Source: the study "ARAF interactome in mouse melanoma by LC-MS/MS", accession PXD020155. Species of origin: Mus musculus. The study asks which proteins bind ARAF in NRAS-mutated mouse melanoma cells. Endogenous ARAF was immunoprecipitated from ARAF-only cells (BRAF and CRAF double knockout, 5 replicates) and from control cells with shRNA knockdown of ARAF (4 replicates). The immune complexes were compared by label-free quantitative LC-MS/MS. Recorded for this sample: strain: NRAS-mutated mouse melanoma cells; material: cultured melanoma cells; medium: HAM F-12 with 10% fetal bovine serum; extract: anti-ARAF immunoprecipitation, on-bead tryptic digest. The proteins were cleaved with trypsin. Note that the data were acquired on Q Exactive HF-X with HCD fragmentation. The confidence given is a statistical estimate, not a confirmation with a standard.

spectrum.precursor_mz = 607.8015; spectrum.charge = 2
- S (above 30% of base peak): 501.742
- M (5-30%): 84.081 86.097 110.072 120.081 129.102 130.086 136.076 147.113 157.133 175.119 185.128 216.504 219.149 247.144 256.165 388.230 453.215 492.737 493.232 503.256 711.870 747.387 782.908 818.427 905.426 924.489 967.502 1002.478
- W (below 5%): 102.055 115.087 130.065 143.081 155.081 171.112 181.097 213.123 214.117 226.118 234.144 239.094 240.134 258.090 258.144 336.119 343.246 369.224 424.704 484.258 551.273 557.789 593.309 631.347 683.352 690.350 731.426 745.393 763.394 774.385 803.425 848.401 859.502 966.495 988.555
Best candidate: (+42.01)-AVPGCNKDNVR (confidence 0.99)
Formula: C49H83N17O17S | Calculated mass: 1213.5874 Da | Error: +0.9 ppm | Matched intensity: 46% | Backbone bonds with an ion: 9 of 10 | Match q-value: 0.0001 | Species: Mus musculus | Measured neutral mass: 1213.588 Da | Order not fixed by the main ion series: N9-V10
Explained peaks: 501.742 -> y9^2+, 1002.478 -> y9, 185.128 -> a2, 84.081 -> imm(K-17), 493.232 -> y9-17^2+, 905.426 -> y8, 453.215 -> y8^2+, 388.230 -> y3, 175.119 -> y1, 492.737 -> y9-18^2+, 503.256 -> y4, 213.123 -> b2, 551.273 -> y10^2+, 155.081 -> int PG, 848.401 -> y7, 745.393 -> y6, 424.704 -> y7^2+, 258.090 -> int PGC, 631.347 -> y5, 214.117 -> int NV